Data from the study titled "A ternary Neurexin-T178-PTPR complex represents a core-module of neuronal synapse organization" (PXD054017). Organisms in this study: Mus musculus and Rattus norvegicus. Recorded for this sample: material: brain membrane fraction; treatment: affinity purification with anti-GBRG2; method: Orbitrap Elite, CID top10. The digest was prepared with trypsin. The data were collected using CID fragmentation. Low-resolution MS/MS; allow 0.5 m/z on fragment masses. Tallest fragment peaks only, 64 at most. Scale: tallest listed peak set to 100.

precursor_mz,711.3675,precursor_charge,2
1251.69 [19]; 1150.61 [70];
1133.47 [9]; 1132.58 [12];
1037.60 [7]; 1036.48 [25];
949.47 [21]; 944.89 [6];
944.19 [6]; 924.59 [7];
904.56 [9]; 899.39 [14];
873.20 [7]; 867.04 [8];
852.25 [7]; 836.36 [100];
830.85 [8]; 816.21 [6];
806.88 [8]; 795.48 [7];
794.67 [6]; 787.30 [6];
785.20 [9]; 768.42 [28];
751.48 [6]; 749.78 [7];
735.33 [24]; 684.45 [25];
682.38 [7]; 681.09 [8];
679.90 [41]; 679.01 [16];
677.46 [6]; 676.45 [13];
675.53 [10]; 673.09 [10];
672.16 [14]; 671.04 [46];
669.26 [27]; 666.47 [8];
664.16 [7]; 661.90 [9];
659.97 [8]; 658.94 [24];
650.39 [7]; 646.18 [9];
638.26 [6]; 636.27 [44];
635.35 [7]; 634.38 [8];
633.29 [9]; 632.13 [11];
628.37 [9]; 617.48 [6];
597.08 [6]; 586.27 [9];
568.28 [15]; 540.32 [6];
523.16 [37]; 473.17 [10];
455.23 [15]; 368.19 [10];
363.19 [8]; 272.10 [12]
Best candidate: (cam)-ITNSLTVLC(cam)SEK
Reliability: leaning, 75%
Lower-ranked matches: none close
Fragment matches: 272.10 is b2, 363.19 is y3, 368.19 is b3-H2O, 455.23 is b4-H2O, 473.17 is b4, 523.16 is y4, 568.28 is b5-H2O, 586.27 is b5, 636.27 is y5, 669.26 is b6-H2O, 735.33 is y6, 768.42 is b7-H2O, 836.36 is y7, 899.39 is b8, 949.47 is y8, 1036.48 is y9, 1037.60 is y9 iso1, 1132.58 is y10-H2O, 1150.61 is y10, 1251.69 is y11